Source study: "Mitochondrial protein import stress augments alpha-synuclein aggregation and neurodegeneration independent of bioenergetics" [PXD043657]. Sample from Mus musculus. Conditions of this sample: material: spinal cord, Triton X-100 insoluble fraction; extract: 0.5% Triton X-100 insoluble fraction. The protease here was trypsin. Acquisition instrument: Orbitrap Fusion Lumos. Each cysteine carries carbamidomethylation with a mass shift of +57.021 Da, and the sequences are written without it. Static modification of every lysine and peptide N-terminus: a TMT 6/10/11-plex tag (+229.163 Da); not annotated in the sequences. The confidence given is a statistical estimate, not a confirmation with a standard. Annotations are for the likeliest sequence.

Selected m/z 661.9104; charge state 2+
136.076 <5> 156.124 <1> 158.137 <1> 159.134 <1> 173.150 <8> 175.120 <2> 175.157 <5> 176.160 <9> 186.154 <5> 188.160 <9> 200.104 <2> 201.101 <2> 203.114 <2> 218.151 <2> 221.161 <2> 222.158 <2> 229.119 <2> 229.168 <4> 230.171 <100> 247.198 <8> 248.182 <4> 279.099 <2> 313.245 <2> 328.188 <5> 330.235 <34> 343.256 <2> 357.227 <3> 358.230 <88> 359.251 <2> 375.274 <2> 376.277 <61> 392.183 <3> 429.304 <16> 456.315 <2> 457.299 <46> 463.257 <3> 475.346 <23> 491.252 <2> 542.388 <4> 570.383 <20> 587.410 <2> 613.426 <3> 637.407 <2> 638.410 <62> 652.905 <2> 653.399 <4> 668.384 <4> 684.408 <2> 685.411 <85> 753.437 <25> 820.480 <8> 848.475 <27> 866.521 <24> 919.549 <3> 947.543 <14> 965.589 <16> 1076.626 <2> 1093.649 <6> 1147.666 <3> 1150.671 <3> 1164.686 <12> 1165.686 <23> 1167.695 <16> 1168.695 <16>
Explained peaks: 136.076 imm(Y); 229.119 internal-LD; 230.171 tag ion; 279.099 internal-DY; 328.188 internal-VLD; 330.235 a1; 358.230 b1; 359.251 y1-NH3; 376.277 y1; 392.183 internal-LDY; 429.304 a2; 457.299 b2; 475.346 y2; 491.252 internal-VLDY; 542.388 a3; 570.383 b3; 638.410 y3; 652.905 p-H2O²⁺; 653.399 p-NH3²⁺; 668.384 b4-NH3; 685.411 b4; 753.437 y4; 820.480 a5; 848.475 b5; 866.521 y5; 919.549 a6; 947.543 b6; 965.589 y6
Candidate: QVLDYVK
Assignment confidence: 0.99
Chemical formula: C56[13C]8H105N11[15N]2O16; Monoisotopic mass: 1321.8011 Da; Matched intensity: 80%; Bond coverage: 6 of 6; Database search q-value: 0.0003; Source protein: FERM, ARHGEF and pleckstrin domain-containing protein 1 (Farp1, F8VPU2); Location: 346-352; Order taken from the database: none